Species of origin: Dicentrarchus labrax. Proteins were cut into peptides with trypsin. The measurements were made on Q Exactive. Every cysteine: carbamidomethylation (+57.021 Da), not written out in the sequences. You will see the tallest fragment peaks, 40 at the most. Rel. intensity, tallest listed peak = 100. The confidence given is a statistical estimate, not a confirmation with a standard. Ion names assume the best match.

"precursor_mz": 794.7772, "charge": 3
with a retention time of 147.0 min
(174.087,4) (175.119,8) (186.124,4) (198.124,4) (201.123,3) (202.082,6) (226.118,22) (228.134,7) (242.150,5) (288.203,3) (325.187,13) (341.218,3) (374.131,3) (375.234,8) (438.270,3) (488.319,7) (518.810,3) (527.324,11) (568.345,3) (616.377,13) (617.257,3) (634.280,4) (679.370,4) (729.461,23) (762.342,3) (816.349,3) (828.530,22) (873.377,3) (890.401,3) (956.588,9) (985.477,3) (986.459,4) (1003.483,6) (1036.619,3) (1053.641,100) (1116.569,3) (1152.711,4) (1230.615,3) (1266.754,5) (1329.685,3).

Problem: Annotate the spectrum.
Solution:
y9+: 1053.641
y6+: 729.461
y7+: 828.530
int. PQ: 226.118
y5+: 616.377
int. VPQ: 325.187
y9++: 527.324
y8+: 956.588
y1+: 175.119
y3+: 375.234
y4+: 488.319
int. LN: 228.134
b10+: 1003.483
b2+: 202.082
int. LQ: 242.150
y11+: 1266.754
b10-NH3+: 986.459
int. PQ-CO: 198.124
y10+: 1152.711
a2+: 174.087
b6+: 634.280
b9-NH3+: 873.377
int. LLN: 341.218
b9+: 890.401
b8-NH3+: 816.349
b7+: 762.342
b13+: 1329.685
int. PQVL: 438.270
y10-NH3++: 568.345
y9-NH3++: 518.810
y2+: 288.203
b12+: 1230.615
b11+: 1116.569
y9-NH3+: 1036.619
b4+: 374.131
int. IS: 201.123
b6-NH3+: 617.257
b10-H2O+: 985.477

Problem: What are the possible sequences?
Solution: NSGDFLQAGLLNVPQVLQISIR (firm, 99%)

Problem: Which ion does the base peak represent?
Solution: The ion y9+ accounts for m/z 1053.641: the last 9 residues (PQVLQISIR), charge 1+.

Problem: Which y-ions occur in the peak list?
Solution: y1, y2, y3, y4, y5, y6, y7, y8, y9, y10 and y11.

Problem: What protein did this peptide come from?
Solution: Acyl-coenzyme A oxidase (acox1, A0A8C4HZJ5), residues 576 to 597.

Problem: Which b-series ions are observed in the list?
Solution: b2, b4, b6, b7, b9, b10, b11, b12 and b13.